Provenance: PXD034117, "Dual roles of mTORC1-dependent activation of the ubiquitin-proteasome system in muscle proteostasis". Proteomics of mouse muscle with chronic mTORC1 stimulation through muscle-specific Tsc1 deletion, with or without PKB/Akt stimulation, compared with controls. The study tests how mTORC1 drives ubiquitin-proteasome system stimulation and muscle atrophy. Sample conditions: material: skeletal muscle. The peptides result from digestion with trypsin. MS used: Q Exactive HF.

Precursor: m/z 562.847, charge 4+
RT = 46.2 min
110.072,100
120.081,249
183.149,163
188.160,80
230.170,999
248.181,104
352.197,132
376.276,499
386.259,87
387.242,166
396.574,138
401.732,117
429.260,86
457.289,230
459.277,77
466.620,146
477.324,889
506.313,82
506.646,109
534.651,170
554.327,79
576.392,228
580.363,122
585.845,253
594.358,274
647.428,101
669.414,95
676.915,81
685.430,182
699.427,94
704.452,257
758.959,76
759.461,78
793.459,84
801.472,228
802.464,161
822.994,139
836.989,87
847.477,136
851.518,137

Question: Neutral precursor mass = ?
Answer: The neutral mass is 2247.359 Da, from (m/z − 1.00728) × 4.

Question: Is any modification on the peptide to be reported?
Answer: Yes. What should be reported: a TMT 6/10/11-plex tag on the N-terminus, carbamidomethylation on C4, a TMT 6/10/11-plex tag on K6 and a TMT 6/10/11-plex tag on K14.

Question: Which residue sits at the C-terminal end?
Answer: The residue is lysine (K).

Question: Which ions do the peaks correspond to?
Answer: 376.28 (y(1) +K(tmt)) | 477.32 (y(2) +T) | 576.39 (y(3) +V) | 647.43 (y(4) +A) | 704.45 (y(5) +G) | 851.52 (y(6) +F) | 594.36 (b(6)++) | 396.57 (b(6)+++) | 699.43 (b(8)++ +PL) | 466.62 (b(8)+++) | 801.47 (b(10)++ +FG) | 534.65 (b(10)+++) | 836.99 (b(11)++ +A) | 554.33 (b(3)-NH3) | 585.85 (b(6)-NH3++) | 120.08 (F immonium) | 230.17 (intact tag)

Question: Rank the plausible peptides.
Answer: (tmt)-RGQC(cam)VK(tmt)PLFGAVTK(tmt) (almost certain, 99%)

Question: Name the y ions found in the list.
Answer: y1, y2, y3, y4, y5 and y6.

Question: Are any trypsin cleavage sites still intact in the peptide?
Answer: 1 missed, following R1.

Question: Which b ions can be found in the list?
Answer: b6, b8, b10 and b11.

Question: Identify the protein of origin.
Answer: Fibrillin-1 (Fbn1, Q61554), residues 669 to 682.